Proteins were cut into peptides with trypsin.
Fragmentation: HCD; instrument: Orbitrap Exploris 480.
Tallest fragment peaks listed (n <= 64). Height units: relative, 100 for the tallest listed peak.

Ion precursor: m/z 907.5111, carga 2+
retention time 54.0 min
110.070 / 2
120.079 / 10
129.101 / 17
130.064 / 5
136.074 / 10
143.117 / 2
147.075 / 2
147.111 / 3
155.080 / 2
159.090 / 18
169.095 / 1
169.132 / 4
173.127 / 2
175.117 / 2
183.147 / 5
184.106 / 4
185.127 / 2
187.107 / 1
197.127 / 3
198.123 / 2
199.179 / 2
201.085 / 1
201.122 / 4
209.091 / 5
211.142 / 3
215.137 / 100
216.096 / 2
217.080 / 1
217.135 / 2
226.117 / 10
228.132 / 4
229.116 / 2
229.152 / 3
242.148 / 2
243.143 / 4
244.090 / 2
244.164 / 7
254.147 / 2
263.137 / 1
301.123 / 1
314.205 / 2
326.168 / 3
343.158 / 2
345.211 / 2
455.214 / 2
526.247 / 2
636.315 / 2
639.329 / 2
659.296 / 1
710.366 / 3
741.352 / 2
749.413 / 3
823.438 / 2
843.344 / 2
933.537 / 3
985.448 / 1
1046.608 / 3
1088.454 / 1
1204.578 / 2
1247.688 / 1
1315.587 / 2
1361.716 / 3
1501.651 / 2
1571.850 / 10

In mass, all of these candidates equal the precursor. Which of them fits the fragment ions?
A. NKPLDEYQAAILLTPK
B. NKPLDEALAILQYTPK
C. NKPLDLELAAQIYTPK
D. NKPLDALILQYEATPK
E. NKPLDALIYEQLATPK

The peptide is NKPLDEALAILQYTPK (B). b and y ions matched: 6 for A, 9 for B, 7 for C, 6 for D and 6 for E.

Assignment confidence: 99%
Interpreted peaks: y1-H2O 129.101; y14 1571.850; imm(Y) 136.074; b2-NH3 226.117; y2 244.164; b2 243.143; y8 933.537; y1 147.111; y12 1361.716; y6 749.413; y9 1046.608; y3 345.211